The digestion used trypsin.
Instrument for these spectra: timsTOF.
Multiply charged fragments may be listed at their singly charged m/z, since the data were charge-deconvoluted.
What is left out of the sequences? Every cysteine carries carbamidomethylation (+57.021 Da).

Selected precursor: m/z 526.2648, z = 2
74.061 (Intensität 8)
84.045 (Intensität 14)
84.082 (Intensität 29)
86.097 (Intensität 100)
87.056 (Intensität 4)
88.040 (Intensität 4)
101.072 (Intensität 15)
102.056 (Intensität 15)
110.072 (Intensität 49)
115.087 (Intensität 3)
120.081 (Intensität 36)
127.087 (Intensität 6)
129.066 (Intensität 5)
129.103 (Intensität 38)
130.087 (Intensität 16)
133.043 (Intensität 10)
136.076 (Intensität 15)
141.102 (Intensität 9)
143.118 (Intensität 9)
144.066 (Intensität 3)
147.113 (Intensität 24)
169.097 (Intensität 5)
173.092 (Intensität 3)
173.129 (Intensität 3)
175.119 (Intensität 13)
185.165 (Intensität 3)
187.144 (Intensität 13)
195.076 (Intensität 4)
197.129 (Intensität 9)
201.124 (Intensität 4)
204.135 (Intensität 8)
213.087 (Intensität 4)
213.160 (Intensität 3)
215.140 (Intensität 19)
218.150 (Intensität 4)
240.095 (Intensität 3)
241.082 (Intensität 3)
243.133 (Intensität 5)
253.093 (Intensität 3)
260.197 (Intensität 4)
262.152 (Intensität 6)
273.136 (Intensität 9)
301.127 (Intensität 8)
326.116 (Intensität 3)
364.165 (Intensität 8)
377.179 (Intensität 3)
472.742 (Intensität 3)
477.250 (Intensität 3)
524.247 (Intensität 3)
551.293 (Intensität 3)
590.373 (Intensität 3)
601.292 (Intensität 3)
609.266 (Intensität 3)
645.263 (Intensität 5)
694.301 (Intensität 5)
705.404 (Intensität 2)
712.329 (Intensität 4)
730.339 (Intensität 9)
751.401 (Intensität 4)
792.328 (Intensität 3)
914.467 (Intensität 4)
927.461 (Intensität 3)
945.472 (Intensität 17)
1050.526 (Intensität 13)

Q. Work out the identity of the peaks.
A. 86.097 [immonium L/I] | 110.072 [immonium H] | 129.103 [y1-H2O] | 120.081 [immonium F] | 84.082 [immonium K-NH3] | 147.113 [y1] | 130.087 [y1-NH3] | 136.076 [immonium Y] | 101.072 [immonium Q] | 102.056 [immonium E] | 84.045 [immonium E-H2O] | 273.136 [a2] | 301.127 [b2] | 645.263 [b5] | 751.401 [y6] | 914.467 [y7] | 260.197 [y2] | 792.328 [b6]

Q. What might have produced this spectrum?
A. HYSEQFLK (confident)

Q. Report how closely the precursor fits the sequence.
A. Expected m/z 526.2640; deviation +1.5 ppm.

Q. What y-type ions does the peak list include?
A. y1, y2, y6 and y7.

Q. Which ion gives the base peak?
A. The peak at m/z 86.097 comes from immonium L/I, that is, the immonium ion of leucine or isoleucine.

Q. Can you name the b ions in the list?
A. b2, b5 and b6.